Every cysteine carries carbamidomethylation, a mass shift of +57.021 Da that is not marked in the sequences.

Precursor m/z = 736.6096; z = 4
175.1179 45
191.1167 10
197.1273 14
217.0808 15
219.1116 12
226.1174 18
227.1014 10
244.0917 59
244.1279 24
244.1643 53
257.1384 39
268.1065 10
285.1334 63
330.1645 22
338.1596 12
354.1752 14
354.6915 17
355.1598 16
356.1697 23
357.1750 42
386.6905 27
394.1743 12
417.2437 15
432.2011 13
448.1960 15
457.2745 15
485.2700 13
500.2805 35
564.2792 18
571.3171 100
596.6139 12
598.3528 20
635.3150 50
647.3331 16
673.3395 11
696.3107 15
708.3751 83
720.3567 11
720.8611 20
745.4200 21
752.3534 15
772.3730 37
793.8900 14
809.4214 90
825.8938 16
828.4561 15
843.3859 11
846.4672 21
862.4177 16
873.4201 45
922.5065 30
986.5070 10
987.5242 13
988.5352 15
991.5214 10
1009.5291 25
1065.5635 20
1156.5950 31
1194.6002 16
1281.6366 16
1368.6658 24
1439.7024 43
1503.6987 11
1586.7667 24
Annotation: y1 at 175.1179, y3 at 417.2437, y4 at 564.2792, y5 at 635.3150, y6 at 772.3730, y6++ at 386.6905, y7 at 873.4201, y8 at 986.5070, y13 at 1503.6987, y13++ at 752.3534, y14++ at 825.8938, y15+++ at 596.6139, b2 at 244.1279, b4 at 485.2700, b5 at 598.3528, b6 at 745.4200, b7 at 846.4672, b8 at 1009.5291, b9 at 1156.5950, b10++ at 647.3331, b11++ at 720.8611, y4-CH4SO at 500.2805, y5-CH4SO at 571.3171, y6-CH4SO at 708.3751, y6-CH4SO++ at 354.6915, y7-CH4SO at 809.4214, y8-CH4SO at 922.5065, y9-CH4SO at 1065.5635, y10-CH4SO at 1194.6002, y11-CH4SO at 1281.6366, y12-CH4SO at 1368.6658, y13-CH4SO at 1439.7024, y13-CH4SO++ at 720.3567, y14-CH4SO at 1586.7667, y14-CH4SO++ at 793.8900, b2-H2O at 226.1174, b2-NH3 at 227.1014, b3-H2O at 354.1752, b3-NH3 at 355.1598, b7-H2O at 828.4561, b8-H2O at 991.5214, a4 at 457.2745, HFA internal at 356.1697, DQL internal at 357.1750, FHF internal at 432.2011, YFH internal at 448.1960
Suggested sequence: KDQLLFTYFHFASSEE(+14.02)LTHAM(+15.99)LER (45%) or KDQLLFTYFHFASSE(+14.02)ELTHAM(+15.99)LER (45%)
Localization is not certain.
From protein: Alanine dehydrogenase (Fjoh_0022, A5FP13) | Species: Flavobacterium johnsoniae | Observed mass: 2942.409 Da

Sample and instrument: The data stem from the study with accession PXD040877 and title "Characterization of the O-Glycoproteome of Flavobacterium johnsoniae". The specimen is from Flavobacterium johnsoniae UW101. Recorded for this sample: strain: UW101; material: soluble fraction; extract: SDS-PAGE gel bands, trypsin digest. Proteins were subjected to digestion with trypsin. What were the spectra measured on? Orbitrap Fusion Lumos.